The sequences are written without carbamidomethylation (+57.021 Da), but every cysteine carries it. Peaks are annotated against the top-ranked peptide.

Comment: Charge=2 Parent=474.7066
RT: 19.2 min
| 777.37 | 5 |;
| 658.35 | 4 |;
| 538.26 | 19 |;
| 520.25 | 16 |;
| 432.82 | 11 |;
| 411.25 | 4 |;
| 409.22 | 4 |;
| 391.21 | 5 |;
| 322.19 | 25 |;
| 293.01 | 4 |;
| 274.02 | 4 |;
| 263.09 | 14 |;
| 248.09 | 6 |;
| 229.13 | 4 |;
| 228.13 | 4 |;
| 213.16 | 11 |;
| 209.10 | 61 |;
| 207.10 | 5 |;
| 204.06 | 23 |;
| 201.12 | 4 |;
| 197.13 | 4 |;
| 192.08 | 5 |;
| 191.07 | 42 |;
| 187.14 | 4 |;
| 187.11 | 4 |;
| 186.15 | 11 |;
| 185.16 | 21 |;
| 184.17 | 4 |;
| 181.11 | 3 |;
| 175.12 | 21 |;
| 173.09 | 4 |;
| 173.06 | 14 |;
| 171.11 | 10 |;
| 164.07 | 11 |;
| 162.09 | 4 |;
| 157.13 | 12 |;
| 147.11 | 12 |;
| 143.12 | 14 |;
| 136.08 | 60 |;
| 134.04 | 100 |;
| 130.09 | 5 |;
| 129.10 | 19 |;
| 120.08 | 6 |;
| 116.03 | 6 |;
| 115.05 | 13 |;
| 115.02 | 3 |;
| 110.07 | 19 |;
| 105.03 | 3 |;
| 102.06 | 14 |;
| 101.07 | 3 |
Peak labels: 134.04: y1 +D, 191.07: y2 +G, 248.09: y3 +G, 209.10: b2 +AH, 322.19: b3 +I, 409.22: b4 +S, 538.26: b5 +E, 116.03: y1-18, 173.06: y2-18, 391.21: b4-18, 520.25: b5-18, 181.11: a2, 115.05: internal-GG, 201.12: internal-IS, 102.06: E immonium, 110.07: H immonium, 136.08: Y immonium
Proposed peptide: AHISEYGGD
Conf.: 99%
Theoretical neutral mass: 947.3985 Da | Bonds covered: 7 of 8 | Precursor neutral mass: 947.399 Da

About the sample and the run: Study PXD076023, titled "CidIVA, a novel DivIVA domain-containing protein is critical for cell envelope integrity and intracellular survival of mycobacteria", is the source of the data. Protease used: trypsin. Fragmentation was carried out by HCD, with orbitrap as the instrument.